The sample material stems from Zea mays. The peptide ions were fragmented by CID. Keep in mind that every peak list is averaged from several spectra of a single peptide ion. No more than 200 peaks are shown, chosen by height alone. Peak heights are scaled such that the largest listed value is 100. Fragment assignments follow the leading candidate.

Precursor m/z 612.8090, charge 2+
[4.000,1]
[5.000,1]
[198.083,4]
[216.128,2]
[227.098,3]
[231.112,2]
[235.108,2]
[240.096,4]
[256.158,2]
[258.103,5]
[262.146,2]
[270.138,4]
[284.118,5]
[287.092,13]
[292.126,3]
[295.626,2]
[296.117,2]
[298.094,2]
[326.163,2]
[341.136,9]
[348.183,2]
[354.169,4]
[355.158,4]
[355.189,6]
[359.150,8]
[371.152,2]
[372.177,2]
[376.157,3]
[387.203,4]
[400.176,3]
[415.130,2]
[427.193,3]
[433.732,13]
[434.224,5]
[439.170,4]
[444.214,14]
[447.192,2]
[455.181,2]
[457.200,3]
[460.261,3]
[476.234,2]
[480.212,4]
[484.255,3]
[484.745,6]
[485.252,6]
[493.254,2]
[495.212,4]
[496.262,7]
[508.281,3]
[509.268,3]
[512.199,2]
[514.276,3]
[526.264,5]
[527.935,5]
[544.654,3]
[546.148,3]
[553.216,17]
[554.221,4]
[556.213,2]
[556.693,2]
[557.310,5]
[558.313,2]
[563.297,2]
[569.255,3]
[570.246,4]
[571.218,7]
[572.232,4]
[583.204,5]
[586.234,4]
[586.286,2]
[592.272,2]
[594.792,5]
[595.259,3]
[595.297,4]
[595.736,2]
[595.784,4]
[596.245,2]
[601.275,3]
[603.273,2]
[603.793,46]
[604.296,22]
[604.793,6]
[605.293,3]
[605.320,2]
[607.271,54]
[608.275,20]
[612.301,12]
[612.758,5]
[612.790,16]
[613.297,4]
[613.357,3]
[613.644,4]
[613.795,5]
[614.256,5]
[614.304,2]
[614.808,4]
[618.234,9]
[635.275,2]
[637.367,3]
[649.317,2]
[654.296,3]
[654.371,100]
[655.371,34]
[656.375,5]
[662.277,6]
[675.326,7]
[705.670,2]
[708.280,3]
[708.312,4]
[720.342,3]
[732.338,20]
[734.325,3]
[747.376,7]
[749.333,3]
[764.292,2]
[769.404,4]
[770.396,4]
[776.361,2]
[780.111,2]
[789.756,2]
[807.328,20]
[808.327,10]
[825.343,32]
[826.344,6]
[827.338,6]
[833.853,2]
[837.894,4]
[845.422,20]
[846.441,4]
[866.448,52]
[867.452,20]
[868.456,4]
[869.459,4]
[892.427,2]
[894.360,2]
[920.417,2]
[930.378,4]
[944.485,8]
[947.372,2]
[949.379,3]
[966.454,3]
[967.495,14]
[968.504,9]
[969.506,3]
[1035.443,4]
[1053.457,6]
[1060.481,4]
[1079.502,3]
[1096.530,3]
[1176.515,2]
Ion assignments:
y4: 460.26
y5: 557.31
y6: 654.37
y7: 769.40
y8: 866.45
y8^2: 433.73
y9: 967.50
y9^2: 484.26
y10: 1096.53
b2: 258.10
b3: 359.15
b5: 571.22
b8: 894.36
y6-NH3: 637.37
y10-NH3: 1079.50
b2-H2O: 240.10
b3-H2O: 341.14
b4-NH3: 439.17
b5-H2O: 553.22
b9-H2O: 947.37
b10-H2O: 1060.48
precursor-H2O^2: 603.79
precursor^2: 612.79
int(PE): 227.10
int(PDPPEA): 607.27
b5-H2O M+1: 554.22
y5 M+1: 558.31
b5 M+1: 572.23
precursor-H2O^2 M+1: 604.30
precursor-H2O^2 M+2: 604.79
precursor-H2O^2 M+3: 605.29
int(PDPPEA) M+1: 608.28
precursor^2 M+1: 613.30
precursor^2 M+2: 613.80
precursor^2 M+3: 614.30
y6 M+1: 655.37
y6 M+2: 656.38
y8 M+1: 867.45
y8 M+2: 868.46
y9 M+1: 968.50
y9 M+2: 969.51
Rank 1: QETPDPPEALK
Estimated confidence: 99%
Cleavages seen: 8 of 10
Residues whose order the peaks leave open: A9-K11